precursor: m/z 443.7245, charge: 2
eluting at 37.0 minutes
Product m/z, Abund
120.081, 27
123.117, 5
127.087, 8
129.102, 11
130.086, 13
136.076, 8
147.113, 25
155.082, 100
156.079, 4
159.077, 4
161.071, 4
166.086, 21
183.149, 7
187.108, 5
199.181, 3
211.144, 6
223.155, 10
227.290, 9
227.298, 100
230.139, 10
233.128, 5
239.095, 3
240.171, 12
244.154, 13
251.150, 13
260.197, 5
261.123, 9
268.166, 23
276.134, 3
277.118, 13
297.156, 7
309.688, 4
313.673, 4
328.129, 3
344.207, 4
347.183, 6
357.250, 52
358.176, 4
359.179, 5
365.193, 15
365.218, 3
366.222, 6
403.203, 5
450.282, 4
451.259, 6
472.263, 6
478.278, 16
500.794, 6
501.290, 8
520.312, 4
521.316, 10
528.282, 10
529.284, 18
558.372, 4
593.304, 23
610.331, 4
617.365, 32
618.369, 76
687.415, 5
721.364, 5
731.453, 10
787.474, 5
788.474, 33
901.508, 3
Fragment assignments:
mz,ion
166.086,y1
251.150,b2
365.193,b3
478.278,b4
593.304,b5
297.156,b5²⁺
721.364,b6
276.134,y2-H2O
277.118,y2-NH3
347.183,b3-H2O
223.155,a2
450.282,a4
120.081,imm. F
Rank 1: HINIDQF
Estimated confidence: 0.95
Elemental formula: C40H59N11O12
Calculated mass: 885.4345 Da
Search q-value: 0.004
From protein: Apolipoprotein B-100 (APOB, P04114)
Observed mass: 885.434 Da
Termini: one end was not made by the enzyme
Order taken from the database: H1-I2

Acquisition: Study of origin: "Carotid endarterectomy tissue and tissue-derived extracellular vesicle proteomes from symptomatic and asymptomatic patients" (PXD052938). Derived from Homo sapiens. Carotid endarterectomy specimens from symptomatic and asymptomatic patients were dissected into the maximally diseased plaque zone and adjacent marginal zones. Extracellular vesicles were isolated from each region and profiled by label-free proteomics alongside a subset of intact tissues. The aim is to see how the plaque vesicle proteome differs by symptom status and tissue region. Cleaved with trypsin. Instrument = Orbitrap Exploris 480; fragmentation = HCD.